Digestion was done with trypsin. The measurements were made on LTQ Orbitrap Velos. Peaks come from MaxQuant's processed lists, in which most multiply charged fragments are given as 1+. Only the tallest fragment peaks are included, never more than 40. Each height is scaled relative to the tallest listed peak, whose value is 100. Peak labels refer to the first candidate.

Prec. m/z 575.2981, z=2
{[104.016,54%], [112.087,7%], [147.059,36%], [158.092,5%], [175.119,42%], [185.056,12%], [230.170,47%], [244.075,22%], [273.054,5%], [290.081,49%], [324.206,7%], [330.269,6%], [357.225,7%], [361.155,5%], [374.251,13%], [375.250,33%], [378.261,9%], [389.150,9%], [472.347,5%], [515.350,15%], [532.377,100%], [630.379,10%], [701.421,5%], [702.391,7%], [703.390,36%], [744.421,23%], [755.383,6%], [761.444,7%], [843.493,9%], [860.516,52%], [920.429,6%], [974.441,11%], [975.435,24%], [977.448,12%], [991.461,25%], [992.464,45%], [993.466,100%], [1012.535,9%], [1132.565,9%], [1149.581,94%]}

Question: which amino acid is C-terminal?
Arginine, R.

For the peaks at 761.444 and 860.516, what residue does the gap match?
Between the peaks lies a gap of 99.072, matching valine (V), for which the residue mass is 99.068.

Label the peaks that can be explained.
175.12: y1, 532.38: y2, 761.44: y4, 860.52: y5, 290.08: b2, 389.15: b3, 158.09: y1-NH3, 515.35: y2-NH3, 630.38: y3-NH3, 744.42: y4-NH3, 843.49: y5-NH3, 147.06: a1, 361.16: a3, 112.09: Imm-R-NH3, 230.17: whole tag

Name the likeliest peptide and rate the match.
C[Propionamide]DVNDK[TMT6plex]R - strong, 95%

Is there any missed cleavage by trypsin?
1 altogether: after K6.

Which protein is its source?
Ras-related protein Rab-8A (Rab8a, P55258), residues 123 to 129.

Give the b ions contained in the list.
b2 and b3.